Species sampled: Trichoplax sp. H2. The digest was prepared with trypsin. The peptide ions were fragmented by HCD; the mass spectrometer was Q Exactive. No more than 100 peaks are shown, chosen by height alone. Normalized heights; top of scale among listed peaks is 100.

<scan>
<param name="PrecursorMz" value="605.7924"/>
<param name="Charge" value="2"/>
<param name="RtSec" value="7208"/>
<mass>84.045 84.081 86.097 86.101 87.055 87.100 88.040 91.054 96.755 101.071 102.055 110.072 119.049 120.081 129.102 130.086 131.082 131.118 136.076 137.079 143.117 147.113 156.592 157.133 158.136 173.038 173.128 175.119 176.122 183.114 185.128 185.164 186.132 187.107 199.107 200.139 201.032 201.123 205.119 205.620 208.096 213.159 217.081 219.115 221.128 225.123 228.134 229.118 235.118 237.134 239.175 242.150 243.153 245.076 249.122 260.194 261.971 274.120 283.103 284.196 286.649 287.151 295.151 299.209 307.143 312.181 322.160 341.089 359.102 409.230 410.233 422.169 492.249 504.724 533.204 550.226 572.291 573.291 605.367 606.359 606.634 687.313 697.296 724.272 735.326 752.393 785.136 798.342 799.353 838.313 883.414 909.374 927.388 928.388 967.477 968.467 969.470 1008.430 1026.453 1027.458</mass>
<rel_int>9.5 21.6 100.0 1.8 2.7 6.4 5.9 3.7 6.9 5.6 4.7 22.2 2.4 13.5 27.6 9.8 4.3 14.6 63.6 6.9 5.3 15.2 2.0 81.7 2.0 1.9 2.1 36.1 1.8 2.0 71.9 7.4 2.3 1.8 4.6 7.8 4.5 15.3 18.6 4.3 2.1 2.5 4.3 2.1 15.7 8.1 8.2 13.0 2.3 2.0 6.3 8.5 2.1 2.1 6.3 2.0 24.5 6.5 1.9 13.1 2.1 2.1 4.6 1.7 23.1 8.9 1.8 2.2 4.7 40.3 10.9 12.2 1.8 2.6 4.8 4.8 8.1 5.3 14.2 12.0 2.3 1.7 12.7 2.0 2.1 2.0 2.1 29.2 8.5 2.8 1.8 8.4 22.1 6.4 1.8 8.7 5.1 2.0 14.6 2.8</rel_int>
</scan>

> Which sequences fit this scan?
ALVETFQDC(cam)K, near certain

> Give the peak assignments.
147.113 [y1] | 307.143 [y2] | 422.169 [y3] | 550.226 [y4] | 697.296 [y5] | 798.342 [y6] | 927.388 [y7] | 1026.453 [y8] | 185.128 [b2] | 284.196 [b3] | 129.102 [y1-H2O] | 130.086 [y1-NH3] | 533.204 [y4-NH3] | 909.374 [y7-H2O] | 504.724 [y8-H2O++] | 157.133 [a2] | 185.164 [internal-LV-CO] | 201.123 [internal-VE-CO] | 213.159 [internal-LV] | 221.128 [internal-TF-CO] | 229.118 [internal-VE] | 249.122 [internal-TF] | 84.045 [imm(E-H2O)] | 84.081 [imm(K-NH3)] | 86.097 [imm(L/I)] | 88.040 [imm(D)] | 101.071 [imm(Q)] | 102.055 [imm(E)] | 120.081 [imm(F)] | 87.100 [imm(L/I) isotope] | 158.136 [a2 isotope] | 186.132 [b2 isotope] | 928.388 [y7 isotope] | 1027.458 [y8 isotope]

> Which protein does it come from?
N-acetyltransferase domain-containing protein (TRIADDRAFT_61619, B3SBH5, Trichoplax adhaerens), residues 201 to 210.

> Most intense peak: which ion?
The signal at m/z 86.097 corresponds to imm(L/I), namely the immonium ion of leucine or isoleucine.

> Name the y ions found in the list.
y1, y2, y3, y4, y5, y6, y7 and y8.

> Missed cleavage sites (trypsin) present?
No missed sites.